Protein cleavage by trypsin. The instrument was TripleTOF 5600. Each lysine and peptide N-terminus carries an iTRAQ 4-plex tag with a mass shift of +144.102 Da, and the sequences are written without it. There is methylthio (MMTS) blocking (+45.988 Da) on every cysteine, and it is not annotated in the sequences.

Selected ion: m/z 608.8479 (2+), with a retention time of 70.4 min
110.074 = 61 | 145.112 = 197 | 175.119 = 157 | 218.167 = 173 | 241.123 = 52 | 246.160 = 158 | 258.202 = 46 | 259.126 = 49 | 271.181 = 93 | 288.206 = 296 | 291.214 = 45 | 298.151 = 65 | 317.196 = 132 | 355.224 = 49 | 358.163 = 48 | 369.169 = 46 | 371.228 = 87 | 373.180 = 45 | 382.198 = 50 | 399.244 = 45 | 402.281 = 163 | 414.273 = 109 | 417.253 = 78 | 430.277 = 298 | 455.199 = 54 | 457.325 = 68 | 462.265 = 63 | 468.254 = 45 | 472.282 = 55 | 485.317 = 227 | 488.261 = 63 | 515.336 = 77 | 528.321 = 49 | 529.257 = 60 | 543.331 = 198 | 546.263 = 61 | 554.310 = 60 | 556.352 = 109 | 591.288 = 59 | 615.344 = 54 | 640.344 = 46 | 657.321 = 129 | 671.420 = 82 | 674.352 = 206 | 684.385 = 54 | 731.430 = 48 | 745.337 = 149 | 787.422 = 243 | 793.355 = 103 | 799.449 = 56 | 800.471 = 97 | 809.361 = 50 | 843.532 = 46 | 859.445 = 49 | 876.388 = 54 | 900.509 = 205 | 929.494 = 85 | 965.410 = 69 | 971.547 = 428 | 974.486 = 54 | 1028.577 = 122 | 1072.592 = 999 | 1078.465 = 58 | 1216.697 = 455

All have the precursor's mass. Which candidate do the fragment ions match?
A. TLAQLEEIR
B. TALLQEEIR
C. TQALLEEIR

Candidate B, TALLQEEIR.

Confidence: very strong
Peak annotations:
175.119 → y1
288.206 → y2
417.253 → y3
674.352 → y5
787.422 → y6
900.509 → y7
971.547 → y8
246.160 → b1
317.196 → b2
430.277 → b3
671.420 → b5
800.471 → b6
929.494 → b7
271.181 → y2-NH3
529.257 → y4-NH3
657.321 → y5-NH3
402.281 → a3
1216.697 → precursor